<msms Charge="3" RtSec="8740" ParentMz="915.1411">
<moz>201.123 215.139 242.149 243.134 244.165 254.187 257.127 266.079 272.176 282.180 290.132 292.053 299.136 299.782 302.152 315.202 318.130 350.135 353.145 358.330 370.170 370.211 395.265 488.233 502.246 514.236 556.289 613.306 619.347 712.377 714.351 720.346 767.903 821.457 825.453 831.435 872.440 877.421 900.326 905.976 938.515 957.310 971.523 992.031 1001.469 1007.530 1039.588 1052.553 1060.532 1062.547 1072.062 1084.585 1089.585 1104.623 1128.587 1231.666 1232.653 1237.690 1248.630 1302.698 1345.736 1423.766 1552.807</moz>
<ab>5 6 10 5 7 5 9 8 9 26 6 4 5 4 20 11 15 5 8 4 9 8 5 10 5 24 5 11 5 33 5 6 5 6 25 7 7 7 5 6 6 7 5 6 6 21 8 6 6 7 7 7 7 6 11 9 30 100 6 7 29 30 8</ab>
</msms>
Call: AVMWLEGYLQQ[+0.9840]WPTTILVVSHDR
Certainty: moderate, 70%
Close rivals: AVMWLEGYLQ[+0.9840]QWPTTILVVSHDR, very low, 10%; AVMWLEGYLQQWPTTILVVSHDR via the M+1 peak, very low, 5%
Protein match: ATP-binding cassette sub-family F member 3 (NEMVEDRAFT_v1g190285, A7SJ11); Location: 298-320; Measured neutral mass: 2742.401 Da
Fragment matches (top candidate): 215.139: int TI, 242.149: int LQ, 243.134: int LE, 290.132: int MW-CO, 302.152: b3, 318.130: int MW, 350.135: int EGY, 488.233: b4, 514.236: y4, 613.306: y5, 619.347: y11++, 712.377: y6, 767.903: y13-H2O++, 825.453: y7, 1007.530: y17++, 1039.588: y9, 1128.587: y19++, 1237.690: y11, 1423.766: y12, 1552.807: y13

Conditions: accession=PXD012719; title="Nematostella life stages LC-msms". Derived from Nematostella vectensis. Protein cleavage by trypsin. Acquired on Q Exactive with HCD.